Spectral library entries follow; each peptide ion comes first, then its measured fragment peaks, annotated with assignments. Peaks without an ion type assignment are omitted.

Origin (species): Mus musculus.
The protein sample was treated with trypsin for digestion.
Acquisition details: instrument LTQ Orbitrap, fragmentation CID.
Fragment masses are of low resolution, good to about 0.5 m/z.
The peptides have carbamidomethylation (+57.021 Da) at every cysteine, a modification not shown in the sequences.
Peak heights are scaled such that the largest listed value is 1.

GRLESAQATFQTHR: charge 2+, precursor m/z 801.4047
(456.4 0.31) <b4>|(523.4 0.12) <y4-H2O>|(725.4 0.18) <b7-NH3>|(789.4 0.31) <y6>|(790.5 0.13) <y6 13C>|
(792.3 1.00) <p-H2O²⁺>|(860.6 0.14) <y7>|(1146.6 0.19) <y10>|(1290.7 0.18) <b12>|(1427.8 0.56) <b13>|
(1428.9 0.35) <b13 13C>
Chance of being right: 0.90